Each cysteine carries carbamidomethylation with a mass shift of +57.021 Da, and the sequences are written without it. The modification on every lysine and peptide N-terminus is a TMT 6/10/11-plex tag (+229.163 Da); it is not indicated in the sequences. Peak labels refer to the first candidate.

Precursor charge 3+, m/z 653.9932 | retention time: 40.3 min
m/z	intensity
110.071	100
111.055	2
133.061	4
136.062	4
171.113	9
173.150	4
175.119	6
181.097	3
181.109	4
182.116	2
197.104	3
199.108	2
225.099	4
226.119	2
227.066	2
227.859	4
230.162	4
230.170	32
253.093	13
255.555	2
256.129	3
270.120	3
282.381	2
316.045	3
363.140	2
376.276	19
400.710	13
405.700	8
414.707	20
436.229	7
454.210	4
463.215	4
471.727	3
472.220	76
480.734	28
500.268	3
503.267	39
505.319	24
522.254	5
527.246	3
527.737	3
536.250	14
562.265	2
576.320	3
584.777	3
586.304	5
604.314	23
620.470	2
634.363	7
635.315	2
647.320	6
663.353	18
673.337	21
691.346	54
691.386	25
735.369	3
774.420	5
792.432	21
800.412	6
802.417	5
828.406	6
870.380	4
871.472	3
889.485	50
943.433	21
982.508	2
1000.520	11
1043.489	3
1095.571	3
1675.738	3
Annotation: 376.276 is y1 +K, 505.319 is y2 +E, 634.363 is y3 +E, 691.386 is y4 +G, 792.432 is y5 +T, 889.485 is y6 +P, 635.315 is y9++ +HDQ, 503.267 is b3 +GTD, 604.314 is b4 +T, 691.346 is b5 +S, 828.406 is b6 +H, 414.707 is b6++, 943.433 is b7 +D, 472.220 is b7++, 536.250 is b8++ +Q, 584.777 is b9++ +P, 774.420 is y5-H2O, 871.472 is y6-H2O, 1000.520 is y7-NH3, 500.268 is y7-H2O++, 586.304 is b4-H2O, 673.337 is b5-H2O, 405.700 is b6-H2O++, 463.215 is b7-H2O++, 527.246 is b8-H2O++, 527.737 is b8-NH3++, 576.320 is a4, 663.353 is a5, 800.412 is a6, 171.113 is internal-PT-CO, 181.097 is internal-PT-H2O, 197.104 is internal-SH-CO, 199.108 is internal-PT, 225.099 is internal-SH, 226.119 is internal-QP, 253.093 is internal-HD, 256.129 is internal-PTG, 110.071 is imm(H), 230.170 is intact tag
Likeliest peptide: GTDTSHDQPTGEEK
Reliability: 99%
Modified residues: only the fixed ones | Formula: C75[13C]8H132N20[15N]2O32 | Theoretical neutral mass: 1958.9587 Da | Bonds covered: 11 of 13 | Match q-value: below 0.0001 | Neutral mass: 1958.958 Da

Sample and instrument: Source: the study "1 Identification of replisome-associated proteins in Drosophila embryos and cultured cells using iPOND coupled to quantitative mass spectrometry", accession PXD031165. Organism: Drosophila melanogaster. Conditions of this sample: extract: iPOND streptavidin pull-down of EdU-labelled nascent chromatin; multiplexed conditions: EdU pulse and thymidine chase replicates. Enzyme used for proteolysis: trypsin. Precursors were fragmented using HCD.